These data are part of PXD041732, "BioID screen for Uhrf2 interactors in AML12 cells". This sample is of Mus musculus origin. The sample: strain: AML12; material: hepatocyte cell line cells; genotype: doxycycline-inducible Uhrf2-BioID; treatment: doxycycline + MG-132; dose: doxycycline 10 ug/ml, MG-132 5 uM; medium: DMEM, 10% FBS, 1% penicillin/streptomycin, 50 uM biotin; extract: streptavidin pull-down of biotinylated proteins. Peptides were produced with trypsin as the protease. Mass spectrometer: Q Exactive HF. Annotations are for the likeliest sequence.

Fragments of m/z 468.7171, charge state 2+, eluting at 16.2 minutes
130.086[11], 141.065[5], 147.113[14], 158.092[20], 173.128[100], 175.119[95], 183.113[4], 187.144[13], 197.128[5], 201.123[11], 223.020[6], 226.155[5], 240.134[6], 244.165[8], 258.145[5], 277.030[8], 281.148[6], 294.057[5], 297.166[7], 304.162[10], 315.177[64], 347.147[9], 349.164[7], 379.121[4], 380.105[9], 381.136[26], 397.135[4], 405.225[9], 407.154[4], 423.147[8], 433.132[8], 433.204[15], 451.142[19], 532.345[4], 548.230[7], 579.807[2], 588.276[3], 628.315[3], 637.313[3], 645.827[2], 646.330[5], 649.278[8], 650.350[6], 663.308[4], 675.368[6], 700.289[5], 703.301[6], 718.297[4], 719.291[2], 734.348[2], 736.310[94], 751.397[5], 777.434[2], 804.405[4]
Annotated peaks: 175.119 = y1, 304.162 = y2, 433.204 = y3, 548.230 = y4, 649.278 = y5, 736.310 = y6, 201.123 = b2, 158.092 = y1-NH3, 718.297 = y6-H2O, 183.113 = b2-H2O, 173.128 = a2
Top candidate: TVSTDEER (secure)
Mods: none | Elemental formula: C36H61N11O18 | Calculated mass: 935.4196 Da | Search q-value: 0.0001 | Protein match: Telomere-associated protein RIF1 (Rif1, Q6PR54) | Neutral mass: 935.420 Da | Order taken from the database: T1-V2